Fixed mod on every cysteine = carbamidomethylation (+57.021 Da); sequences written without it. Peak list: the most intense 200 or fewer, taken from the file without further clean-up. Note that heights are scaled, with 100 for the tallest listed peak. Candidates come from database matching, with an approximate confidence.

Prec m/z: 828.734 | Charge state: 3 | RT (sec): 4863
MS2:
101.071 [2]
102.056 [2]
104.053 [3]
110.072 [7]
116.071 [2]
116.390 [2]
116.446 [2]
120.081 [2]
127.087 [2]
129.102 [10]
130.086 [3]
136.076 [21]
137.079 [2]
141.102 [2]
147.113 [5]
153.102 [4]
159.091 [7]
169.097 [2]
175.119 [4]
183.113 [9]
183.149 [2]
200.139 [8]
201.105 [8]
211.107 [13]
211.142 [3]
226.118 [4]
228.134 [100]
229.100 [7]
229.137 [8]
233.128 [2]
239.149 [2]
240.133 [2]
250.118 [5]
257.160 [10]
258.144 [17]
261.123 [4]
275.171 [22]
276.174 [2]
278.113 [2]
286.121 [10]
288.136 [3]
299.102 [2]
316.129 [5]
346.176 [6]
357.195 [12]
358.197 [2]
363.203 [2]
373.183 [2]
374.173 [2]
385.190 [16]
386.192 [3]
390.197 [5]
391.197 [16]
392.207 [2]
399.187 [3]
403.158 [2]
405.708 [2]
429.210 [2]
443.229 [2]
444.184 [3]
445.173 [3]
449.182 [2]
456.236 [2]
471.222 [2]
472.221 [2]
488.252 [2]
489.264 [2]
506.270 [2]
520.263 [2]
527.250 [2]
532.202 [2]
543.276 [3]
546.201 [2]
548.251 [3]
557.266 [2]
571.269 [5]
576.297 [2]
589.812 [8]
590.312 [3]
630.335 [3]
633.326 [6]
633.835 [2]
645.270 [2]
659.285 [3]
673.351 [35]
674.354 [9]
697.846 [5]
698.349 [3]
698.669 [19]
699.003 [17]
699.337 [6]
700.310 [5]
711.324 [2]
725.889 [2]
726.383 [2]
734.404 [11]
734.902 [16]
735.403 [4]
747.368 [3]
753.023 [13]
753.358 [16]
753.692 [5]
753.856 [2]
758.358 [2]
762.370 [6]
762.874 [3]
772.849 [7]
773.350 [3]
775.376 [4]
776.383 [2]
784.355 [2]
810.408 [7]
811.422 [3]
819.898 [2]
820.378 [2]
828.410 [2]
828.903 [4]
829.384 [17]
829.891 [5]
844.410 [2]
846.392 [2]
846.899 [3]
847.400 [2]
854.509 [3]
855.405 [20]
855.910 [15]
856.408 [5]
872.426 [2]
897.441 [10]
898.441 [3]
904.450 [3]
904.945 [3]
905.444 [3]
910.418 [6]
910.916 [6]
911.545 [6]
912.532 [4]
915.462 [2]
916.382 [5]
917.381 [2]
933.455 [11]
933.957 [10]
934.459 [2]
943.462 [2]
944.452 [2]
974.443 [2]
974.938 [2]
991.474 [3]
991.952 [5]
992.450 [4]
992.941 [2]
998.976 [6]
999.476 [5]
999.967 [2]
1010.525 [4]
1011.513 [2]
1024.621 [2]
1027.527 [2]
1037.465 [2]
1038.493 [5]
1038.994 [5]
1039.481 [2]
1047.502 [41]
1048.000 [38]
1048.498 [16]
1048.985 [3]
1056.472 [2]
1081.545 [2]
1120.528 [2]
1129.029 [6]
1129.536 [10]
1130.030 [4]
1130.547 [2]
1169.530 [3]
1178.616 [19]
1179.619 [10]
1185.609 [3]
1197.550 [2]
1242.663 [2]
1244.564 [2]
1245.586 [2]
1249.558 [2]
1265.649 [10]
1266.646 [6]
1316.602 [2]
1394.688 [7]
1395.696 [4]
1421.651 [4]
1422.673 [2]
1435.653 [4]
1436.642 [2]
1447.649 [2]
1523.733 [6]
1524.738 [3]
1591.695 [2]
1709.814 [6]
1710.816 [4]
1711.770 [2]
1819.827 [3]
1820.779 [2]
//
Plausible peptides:
#1 LNYPMGVWEESPALSHPSVDQK (0.99)
Mods: none
Calculated mass: 2483.1791 Da
Source protein: glycine--tRNA ligase (AXG93_4804s1110, A0A176VQ75)
Location: 308-329
Protein's organism: Marchantia polymorpha
Precursor neutral mass: 2483.180 Da
Order not fixed by the main ion series: L1-N2, G6-V7, P12-A13
Peak assignments: y1 +K at 147.113, y2 +Q at 275.171, y3 +D at 390.197, y4 +V at 489.264, y5 +S at 576.297, y6 +P at 673.351, y7 +H at 810.408, y7 2+ at 405.708, y8 +S at 897.441, y9 +L at 1010.525, y11 +PA at 1178.616, y11 2+ at 589.812, y12 +S at 1265.649, y12 2+ at 633.326, y13 +E at 1394.688, y13 2+ at 697.846, y14 +E at 1523.733, y14 2+ at 762.370, y15 +W at 1709.814, y15 2+ at 855.405, y17 2+ +GV at 933.455, y18 2+ +M at 998.976, y19 2+ +P at 1047.502, y19 3+ at 698.669, y20 2+ +Y at 1129.029, y20 3+ at 753.023, b2 +LN at 228.134, b3 +Y at 391.197, b4 +P at 488.252, b7 +MGV at 775.376, y1-H2O at 129.102, y1-NH3 at 130.086, y2-H2O at 257.160, y2-NH3 at 258.144, y15-NH3 2+ at 846.899, y19-H2O 2+ at 1038.493, y20-NH3 2+ at 1120.528, b2-NH3 at 211.107, b3-H2O at 373.183, b3-NH3 at 374.173, b4-NH3 at 471.222, b6-NH3 at 659.285, b7-NH3 at 758.358, b19-NH3 2+ at 1039.481, a2 at 200.139, a3 at 363.203, internal PA-CO at 141.102, internal PA at 169.097, internal PM-CO at 201.105, internal PM at 229.100, internal YP-CO at 233.128, internal NY-CO at 250.118, internal YP at 261.123, internal NY at 278.113, internal PMG at 286.121, internal MGV at 288.136, internal WE at 316.129, internal PMGV at 385.190, internal PSVD at 399.187, internal WEE at 445.173, internal YPMG at 449.182, internal GVWE at 472.221, internal PALSH at 506.270, internal WEES at 532.202, internal PMGVW at 571.269, internal PMGVWE at 700.310, imm Q at 101.071, imm E at 102.056, imm M at 104.053, imm H at 110.072, imm Y at 136.076, imm W at 159.091, imm Y 13C at 137.079, b2 13C at 229.137, y2 13C at 276.174, internal PMGV 13C at 386.192, y11 2+ 13C at 590.312, y6 13C at 674.354, y13 2+ 13C at 698.349, y19 3+ 13C at 699.003, y19 3+ 13C2 at 699.337, y20 3+ 13C at 753.358, y20 3+ 13C2 at 753.692, y14 2+ 13C at 762.874, b7 13C at 776.383, y15-NH3 2+ 13C at 847.400, y15 2+ 13C at 855.910, y15 2+ 13C2 at 856.408, y8 13C at 898.441, y17 2+ 13C at 933.957, y17 2+ 13C2 at 934.459, y18 2+ 13C at 999.476, y19-H2O 2+ 13C at 1038.994, y19 2+ 13C at 1048.000, y19 2+ 13C2 at 1048.498, y20 2+ 13C at 1129.536, y20 2+ 13C2 at 1130.030, y11 13C at 1179.619, y12 13C at 1266.646, y13 13C at 1395.696, y14 13C at 1524.738, y15 13C at 1710.816

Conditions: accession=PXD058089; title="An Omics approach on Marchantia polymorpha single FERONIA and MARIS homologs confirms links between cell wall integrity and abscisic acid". This one is from Marchantia polymorpha. The sample: run type: fraction series; material: thallus with rhizoids; pooled conditions: Tak-1, Tak-2, Mpfer-1, Mpmri-1; extract: strong cation exchange fractionation; fraction: SCX fraction 8. The peptides result from digestion with trypsin. Spectra from Q Exactive Plus, fragmentation method HCD.